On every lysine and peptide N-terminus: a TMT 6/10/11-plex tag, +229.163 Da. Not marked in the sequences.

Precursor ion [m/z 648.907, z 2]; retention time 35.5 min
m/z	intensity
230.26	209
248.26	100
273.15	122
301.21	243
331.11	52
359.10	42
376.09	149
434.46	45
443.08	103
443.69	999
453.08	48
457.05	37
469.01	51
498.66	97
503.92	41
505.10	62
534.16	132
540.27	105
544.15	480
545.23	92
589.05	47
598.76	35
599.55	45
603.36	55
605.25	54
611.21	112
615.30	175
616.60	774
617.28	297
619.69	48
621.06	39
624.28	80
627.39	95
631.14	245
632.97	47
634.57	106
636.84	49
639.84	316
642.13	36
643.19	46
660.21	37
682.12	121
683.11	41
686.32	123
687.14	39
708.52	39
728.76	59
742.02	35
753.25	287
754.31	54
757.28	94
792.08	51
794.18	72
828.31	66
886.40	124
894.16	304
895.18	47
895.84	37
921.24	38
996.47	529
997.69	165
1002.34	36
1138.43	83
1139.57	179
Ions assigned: y_1 +K 376.09; y_3 +PA 544.15; y_4 +A 615.30; y_5 +A 686.32; y_6 +A 757.28; y_7 +A 828.31; y_9 +PA 996.47; y_9++ 498.66; b_1 +A 301.21; b_3 +PA 469.01; b_4 +A 540.27; b_5 +A 611.21; b_6 +A 682.12; b_7 +A 753.25; b_9 +PA 921.24; y_1-NH3 359.10; a_1 273.15; prec-H2O++ 639.84; y_3 M+1 545.23; b_6 M+1 683.11; y_5 M+1 687.14; b_7 M+1 754.31
Suggested sequence: APAAAAAPAK [very high]
Formula: C53[13C]8H103N13[15N]2O15
Intensity explained: 39%
Neutral mass: 1295.799 Da

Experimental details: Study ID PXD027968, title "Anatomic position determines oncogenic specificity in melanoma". Derived from Homo sapiens. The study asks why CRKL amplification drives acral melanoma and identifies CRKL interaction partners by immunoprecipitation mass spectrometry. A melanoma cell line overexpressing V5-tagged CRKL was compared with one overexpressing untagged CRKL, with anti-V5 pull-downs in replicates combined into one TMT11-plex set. Proteins were cut into peptides with trypsin. Fragmentation by CID; spectra measured on Orbitrap Fusion Lumos. Fragments were measured at unit resolution, so match them within 0.5 m/z.